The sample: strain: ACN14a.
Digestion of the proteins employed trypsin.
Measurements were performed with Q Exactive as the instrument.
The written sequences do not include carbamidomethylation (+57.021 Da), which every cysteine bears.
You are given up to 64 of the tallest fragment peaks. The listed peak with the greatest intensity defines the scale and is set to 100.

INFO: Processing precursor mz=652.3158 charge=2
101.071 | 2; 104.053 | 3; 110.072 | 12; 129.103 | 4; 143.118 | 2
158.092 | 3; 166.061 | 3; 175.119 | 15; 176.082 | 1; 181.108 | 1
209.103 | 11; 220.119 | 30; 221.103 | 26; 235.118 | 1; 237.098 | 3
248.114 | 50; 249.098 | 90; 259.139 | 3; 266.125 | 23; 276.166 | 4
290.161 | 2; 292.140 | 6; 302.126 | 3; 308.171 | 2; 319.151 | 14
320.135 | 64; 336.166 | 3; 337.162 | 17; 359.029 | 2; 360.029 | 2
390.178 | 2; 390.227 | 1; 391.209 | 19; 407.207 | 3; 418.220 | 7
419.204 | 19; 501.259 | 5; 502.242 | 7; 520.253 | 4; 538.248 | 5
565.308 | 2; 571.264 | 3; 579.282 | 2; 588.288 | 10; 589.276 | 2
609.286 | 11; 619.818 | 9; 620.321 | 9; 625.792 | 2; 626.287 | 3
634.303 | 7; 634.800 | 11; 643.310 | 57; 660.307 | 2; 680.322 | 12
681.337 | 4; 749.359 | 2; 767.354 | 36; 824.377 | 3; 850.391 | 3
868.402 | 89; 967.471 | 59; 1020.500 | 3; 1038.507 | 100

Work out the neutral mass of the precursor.
1302.617 Da. Working: subtract the proton mass 1.00728 from the m/z, then multiply by 2.

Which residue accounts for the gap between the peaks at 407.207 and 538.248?
The step is 131.041; methionine (M) has residue mass 131.040 and matches it.

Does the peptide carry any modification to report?
No, there is none to report.

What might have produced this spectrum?
QHAVTSAAMMTR (secure, 99%)

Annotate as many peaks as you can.
175.119	y1
276.166	y2
407.207	y3
538.248	y4
609.286	y5
680.322	y6
767.354	y7
868.402	y8
967.471	y9
1038.507	y10
588.288	y11++
266.125	b2
337.162	b3
158.092	y1-NH3
259.139	y2-NH3
390.178	y3-NH3
850.391	y8-H2O
1020.500	y10-H2O
579.282	y11-H2O++
248.114	b2-H2O
249.098	b2-NH3
319.151	b3-H2O
320.135	b3-NH3
418.220	b4-H2O
419.204	b4-NH3
520.253	b5-NH3
749.359	b8-NH3
101.071	a1
643.310	prec-H2O++
181.108	HA-CO internal
209.103	HA internal
308.171	HAV internal
104.053	imm(M)
110.072	imm(H)

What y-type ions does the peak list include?
y1, y2, y3, y4, y5, y6, y7, y8, y9, y10 and y11.

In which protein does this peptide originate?
methylmalonyl-CoA mutase (mutA, Q0RFZ7), residues 314 to 325.

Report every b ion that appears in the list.
b2 and b3.

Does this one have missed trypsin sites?
Zero missed sites.